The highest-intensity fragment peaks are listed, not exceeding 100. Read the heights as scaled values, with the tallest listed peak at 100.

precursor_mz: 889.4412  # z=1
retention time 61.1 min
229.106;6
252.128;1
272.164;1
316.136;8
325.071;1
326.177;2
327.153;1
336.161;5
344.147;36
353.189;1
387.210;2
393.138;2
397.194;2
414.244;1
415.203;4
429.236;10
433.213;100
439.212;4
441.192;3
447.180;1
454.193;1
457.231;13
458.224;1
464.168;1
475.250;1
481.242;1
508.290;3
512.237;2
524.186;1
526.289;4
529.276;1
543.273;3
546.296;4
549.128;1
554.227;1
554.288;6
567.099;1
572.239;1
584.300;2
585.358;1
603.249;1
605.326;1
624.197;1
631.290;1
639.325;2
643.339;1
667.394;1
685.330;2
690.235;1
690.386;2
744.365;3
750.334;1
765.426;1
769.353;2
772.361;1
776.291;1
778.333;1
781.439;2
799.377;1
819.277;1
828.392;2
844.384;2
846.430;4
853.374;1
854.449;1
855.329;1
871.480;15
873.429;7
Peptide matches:
1. DLDIPMSV, 50%
2. DIDIPMSV, 50%
Mass alone cannot separate the I and L versions.
Fragment annotation for the leading candidate:
int PM	229.106
int PMS	316.136
int DIP	326.177
y3	336.161
b3	344.147
y4-H2O	415.203
a4	429.236
y4	433.213
b4	457.231
a5	526.289
y5	546.296
b5	554.288
b6	685.330
a7	744.365
b7	772.361

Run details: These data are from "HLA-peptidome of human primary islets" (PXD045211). Organism: Homo sapiens. The sample: material: pancreatic islets; clinical group: non-diabetic donor; treatment: none (untreated); extract: HLA class I-bound peptides (W6/32 immunoprecipitation). Protease treatment was omitted before the peptides were measured. Acquired on timsTOF SCP.